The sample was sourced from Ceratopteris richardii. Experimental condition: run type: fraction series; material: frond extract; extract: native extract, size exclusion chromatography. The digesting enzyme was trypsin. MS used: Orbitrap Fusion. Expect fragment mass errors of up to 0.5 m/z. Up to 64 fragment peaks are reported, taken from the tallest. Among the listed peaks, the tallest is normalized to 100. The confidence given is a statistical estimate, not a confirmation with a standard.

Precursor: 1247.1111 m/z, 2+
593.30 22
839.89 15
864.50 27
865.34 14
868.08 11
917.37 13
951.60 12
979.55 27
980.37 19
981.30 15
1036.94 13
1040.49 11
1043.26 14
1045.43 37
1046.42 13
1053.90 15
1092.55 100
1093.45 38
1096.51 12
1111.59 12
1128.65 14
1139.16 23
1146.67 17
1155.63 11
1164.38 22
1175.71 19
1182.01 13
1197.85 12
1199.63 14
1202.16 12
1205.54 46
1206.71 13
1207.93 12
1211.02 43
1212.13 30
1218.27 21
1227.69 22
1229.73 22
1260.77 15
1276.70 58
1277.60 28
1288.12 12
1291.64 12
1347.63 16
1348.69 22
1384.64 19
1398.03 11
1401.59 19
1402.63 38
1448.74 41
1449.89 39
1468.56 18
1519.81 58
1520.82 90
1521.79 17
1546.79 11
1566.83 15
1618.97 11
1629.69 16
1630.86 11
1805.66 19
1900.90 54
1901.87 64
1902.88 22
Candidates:
* SEGGFDPNAVATAAILDSSASTINGK (prob. 0.90)
Modifications: none
Chemical formula: C105H169N29O41
Theoretical neutral mass: 2492.2031 Da
Share of listed intensity explained: 54%
Cleavages seen: 11 of 25
Measured neutral mass: 2492.208 Da
Explained peaks: 593.30 (b6) | 864.50 (y9) | 865.34 (y9 iso1) | 979.55 (y10) | 980.37 (y10 iso1) | 1045.43 (b11) | 1046.42 (b11 iso1) | 1092.55 (y11) | 1093.45 (y11 iso1) | 1139.16 (y24^2+) | 1199.63 (b13-H2O) | 1205.54 (y12) | 1206.71 (y12 iso1) | 1276.70 (y13) | 1277.60 (y13 iso1) | 1347.63 (y14) | 1384.64 (b15-NH3) | 1401.59 (b15) | 1448.74 (y15) | 1449.89 (y15 iso1) | 1519.81 (y16) | 1618.97 (y17) | 1629.69 (b17) | 1630.86 (b17 iso1) | 1900.90 (y20) | 1901.87 (y20 iso1)